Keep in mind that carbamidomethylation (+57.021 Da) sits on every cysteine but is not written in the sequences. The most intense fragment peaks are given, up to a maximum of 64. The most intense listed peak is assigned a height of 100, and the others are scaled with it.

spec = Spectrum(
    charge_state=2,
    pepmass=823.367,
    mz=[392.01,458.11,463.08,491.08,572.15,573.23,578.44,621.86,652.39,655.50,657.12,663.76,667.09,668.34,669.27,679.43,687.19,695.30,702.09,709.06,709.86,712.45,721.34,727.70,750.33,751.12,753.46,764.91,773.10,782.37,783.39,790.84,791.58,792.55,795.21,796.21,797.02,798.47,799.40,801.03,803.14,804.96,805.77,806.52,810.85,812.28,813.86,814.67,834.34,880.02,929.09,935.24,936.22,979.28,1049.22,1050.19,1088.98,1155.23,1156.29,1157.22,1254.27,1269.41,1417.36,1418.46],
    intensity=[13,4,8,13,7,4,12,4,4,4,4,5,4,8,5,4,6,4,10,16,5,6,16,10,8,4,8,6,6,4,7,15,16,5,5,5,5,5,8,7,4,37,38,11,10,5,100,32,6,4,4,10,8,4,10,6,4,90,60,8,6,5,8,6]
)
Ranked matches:
1. FGN[+0.9840]GGYNTM[+15.9949]DNGLLR	0.80
2. other	0.20
Ions assigned:
mz,ion
458.11,y4
572.15,y5
687.19,y6
834.34,y7
935.24,y8
1049.22,y9
663.76,y12(2+)
721.34,y13(2+)
812.28,b8
795.21,b8-17
1050.19,y9 iso1

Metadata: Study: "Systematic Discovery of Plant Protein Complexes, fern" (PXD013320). Taxonomy: Ceratopteris richardii. Sample details: run type: fraction series; material: frond extract; extract: native extract, size exclusion chromatography. For digestion, trypsin was used. The mass spectrometer was Orbitrap Fusion. Fragments were measured at unit resolution, so match them within 0.5 m/z.